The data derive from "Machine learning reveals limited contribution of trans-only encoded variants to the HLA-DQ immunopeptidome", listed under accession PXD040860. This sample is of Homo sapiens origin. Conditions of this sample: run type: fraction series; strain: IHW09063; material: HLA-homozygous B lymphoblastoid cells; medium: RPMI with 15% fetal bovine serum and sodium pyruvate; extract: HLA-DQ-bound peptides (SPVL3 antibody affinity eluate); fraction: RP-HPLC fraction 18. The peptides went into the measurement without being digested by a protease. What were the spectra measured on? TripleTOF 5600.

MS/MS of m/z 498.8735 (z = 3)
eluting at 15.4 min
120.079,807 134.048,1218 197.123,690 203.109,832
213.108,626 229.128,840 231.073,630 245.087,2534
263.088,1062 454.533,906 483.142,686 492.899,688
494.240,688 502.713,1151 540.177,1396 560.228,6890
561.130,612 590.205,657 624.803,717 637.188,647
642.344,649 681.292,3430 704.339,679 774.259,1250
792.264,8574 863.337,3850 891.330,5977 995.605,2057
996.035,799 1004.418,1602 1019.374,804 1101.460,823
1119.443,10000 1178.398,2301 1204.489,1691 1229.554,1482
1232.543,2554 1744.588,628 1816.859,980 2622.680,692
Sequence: HDGHDDDVIDIED
Est. probability: 99%
Next best: -
Error: +5.4 ppm
Explained intensity: 63%
Cleavages seen: 6 of 12
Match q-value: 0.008
Protein match: Calnexin (CANX, P27824)
Protein positions: 21-33
Protein's organism: Homo sapiens
Measured neutral mass: 1493.599 Da
Order not shown by the fragments: H1-D7
Labelled peaks: 134.048 [y1] | 263.088 [y2] | 792.264 [b7] | 891.330 [b8] | 1004.418 [b9] | 502.713 [b9++] | 1119.443 [b10] | 560.228 [b10++] | 1232.543 [b11] | 681.292 [b12++] | 774.259 [b7-H2O] | 863.337 [a8]